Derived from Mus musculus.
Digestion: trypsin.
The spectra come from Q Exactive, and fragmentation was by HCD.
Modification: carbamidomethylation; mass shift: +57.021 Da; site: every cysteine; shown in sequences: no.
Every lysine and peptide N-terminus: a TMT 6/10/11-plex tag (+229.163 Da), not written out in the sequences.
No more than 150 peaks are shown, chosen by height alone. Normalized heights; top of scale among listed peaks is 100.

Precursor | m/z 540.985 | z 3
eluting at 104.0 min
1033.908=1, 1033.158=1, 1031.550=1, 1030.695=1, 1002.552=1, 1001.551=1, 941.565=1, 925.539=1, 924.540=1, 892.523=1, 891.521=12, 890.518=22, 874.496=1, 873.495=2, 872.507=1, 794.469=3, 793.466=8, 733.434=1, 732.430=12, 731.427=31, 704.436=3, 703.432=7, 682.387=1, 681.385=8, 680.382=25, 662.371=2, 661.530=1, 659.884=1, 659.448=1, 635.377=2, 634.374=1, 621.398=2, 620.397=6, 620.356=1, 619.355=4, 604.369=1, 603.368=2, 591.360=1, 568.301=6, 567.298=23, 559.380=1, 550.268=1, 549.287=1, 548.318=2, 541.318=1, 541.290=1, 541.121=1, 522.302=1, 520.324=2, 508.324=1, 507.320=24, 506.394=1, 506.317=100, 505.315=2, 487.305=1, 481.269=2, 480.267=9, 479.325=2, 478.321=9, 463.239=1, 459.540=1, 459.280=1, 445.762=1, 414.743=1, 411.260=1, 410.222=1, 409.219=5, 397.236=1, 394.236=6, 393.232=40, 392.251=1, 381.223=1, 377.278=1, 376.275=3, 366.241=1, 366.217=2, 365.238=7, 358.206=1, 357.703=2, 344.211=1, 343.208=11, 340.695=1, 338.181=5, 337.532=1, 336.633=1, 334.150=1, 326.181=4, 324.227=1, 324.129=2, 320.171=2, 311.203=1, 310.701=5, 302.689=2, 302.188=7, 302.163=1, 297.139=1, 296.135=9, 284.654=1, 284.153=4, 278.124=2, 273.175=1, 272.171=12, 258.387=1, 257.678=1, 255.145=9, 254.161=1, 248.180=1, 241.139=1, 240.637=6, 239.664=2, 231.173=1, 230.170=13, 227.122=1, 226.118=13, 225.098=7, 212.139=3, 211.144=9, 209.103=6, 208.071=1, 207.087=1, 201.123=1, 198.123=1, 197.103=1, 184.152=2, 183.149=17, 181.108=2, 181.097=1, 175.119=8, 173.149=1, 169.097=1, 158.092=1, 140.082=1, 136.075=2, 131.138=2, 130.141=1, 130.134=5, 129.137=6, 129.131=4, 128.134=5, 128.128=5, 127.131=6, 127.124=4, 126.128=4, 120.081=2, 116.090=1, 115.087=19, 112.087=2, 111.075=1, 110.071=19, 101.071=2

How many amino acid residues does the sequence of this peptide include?
12 amino acid residues.

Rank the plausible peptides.
1. YLPQPLLSHAPR (confident, 99%)

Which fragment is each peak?
b2 (506.317), b1 (393.232), b4 (731.427), y6 (680.382), b2 13C (507.320), y5 (567.298), y8 (890.518), H immonium (110.071), internal-LP-28 (183.149), internal-PQ (226.118), whole tag (230.170), y8 13C (891.521), b4 13C (732.430), y2 (272.171), y3 (343.208), y4 (480.267), a2 (478.321), internal-LP (211.144), y2-17 (255.145), internal-SHA (296.135), y6 13C (681.385), y1 (175.119), y7 (793.466), internal-SH (225.098), a4 (703.432), a1 (365.238), y4(2+) (240.637), y5 13C (568.301), reporter ion (129.137), reporter ion (127.131), internal-HA (209.103), b1 13C (394.236), reporter ion (130.134), internal-LSHA (409.219), reporter ion (128.128), internal-LSH (338.181), reporter ion (128.134), y3-17 (326.181), reporter ion (129.131), y5(2+) (284.153), reporter ion (127.124), reporter ion (126.128), internal-PLLSHA (619.355), y7 13C (794.469), a4 13C (704.436), a2 13C (479.325), b3 (603.368), internal-LSH-18 (320.171), y4 13C (481.269), internal-PLLSH (548.318), internal-HA-28 (181.108), Q immonium (101.071), Y immonium (136.075), y6-18 (662.371), y8-17 (873.495), reporter ion (131.138), internal-SHA-18 (278.124), internal-LP-28 13C (184.152), R-17 immonium (112.087), y4(2+) 13C (241.139), internal-SH-28 (197.103), y1-17 (158.092), reporter ion (130.141), y4-17 (463.239), y3 13C (344.211), y8(2+) (445.762), b2 13C2 (508.324), y8 13C2 (892.523), internal-PQ 13C (227.122), internal-PQ-28 (198.123), internal-LSHA 13C (410.222), y5(2+) 13C (284.654), H immonium 13C (111.075), y8-18 (872.507), y7(2+) (397.236), y6(2+) (340.695), internal-PLL (324.227), y9-17 (1001.551), internal-SH-18 (207.087), y2 13C (273.175), b6 (941.565), b4 13C2 (733.434), b6-17 (924.540), a1 13C (366.241), internal-PLLS (411.260), y5-18 (549.287), y5-17 (550.268), whole tag 13C (231.173), y2-18 (254.161), b3 13C (604.369), y9-17 13C (1002.552), y8-17 13C (874.496), internal-AP (169.097), internal-LS (201.123), internal-SHA 13C (297.139), internal-PLLSHA 13C (620.356), b6-17 13C (925.539), y6 13C2 (682.387)

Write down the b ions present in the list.
b1, b2, b3, b4 and b6.

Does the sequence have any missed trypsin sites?
Zero missed sites.